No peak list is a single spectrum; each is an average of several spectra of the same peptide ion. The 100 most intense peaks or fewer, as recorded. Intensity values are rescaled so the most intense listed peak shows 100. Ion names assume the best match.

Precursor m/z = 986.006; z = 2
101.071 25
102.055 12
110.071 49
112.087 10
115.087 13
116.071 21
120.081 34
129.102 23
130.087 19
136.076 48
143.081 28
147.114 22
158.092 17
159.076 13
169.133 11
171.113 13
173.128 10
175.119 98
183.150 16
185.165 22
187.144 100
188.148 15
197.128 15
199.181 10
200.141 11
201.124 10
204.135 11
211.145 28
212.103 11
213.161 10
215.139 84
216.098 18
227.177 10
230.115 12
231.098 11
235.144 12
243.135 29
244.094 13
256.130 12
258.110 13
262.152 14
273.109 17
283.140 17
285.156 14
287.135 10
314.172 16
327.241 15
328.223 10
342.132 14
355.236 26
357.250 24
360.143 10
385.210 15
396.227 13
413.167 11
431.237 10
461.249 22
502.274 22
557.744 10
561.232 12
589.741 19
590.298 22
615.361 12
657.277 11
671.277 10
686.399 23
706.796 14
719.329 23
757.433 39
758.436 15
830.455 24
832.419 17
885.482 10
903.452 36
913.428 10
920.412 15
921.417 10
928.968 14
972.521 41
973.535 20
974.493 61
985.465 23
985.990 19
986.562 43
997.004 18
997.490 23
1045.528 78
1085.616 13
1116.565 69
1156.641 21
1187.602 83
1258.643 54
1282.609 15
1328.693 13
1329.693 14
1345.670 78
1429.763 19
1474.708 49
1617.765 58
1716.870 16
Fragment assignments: y(1) +R (175.119), y(4) +AAN (431.237), y(5) +A (502.274), y(6) +I (615.361), y(7) +A (686.399), y(8) +A (757.433), y(9) +Q (885.482), y(10) +S (972.521), y(11) +L (1085.616), y(12) +A (1156.641), y(14) +GD (1328.693), y(15) +T (1429.763), y(1)-17 (158.092), Q immonium (101.071), H immonium (110.071), R-17 immonium (112.087), Y immonium (136.076), y(8) 13C (758.436), y(10) 13C (973.535), y(14) 13C (1329.693)
Suggested sequence: HGYALTGDALSQAAIAAANR, probability 0.99
Modifications: none; Calculated mass: 1969.9970 Da; Backbone bonds with an ion: 12 of 19; Protein match: Cytidine deaminase (cdd, P0ABF6); Organism: Escherichia coli; Order not fixed by the main ion series: H1-L5, G7-D8, A17-N19

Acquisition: Sample from Escherichia coli. Fragmentation by HCD.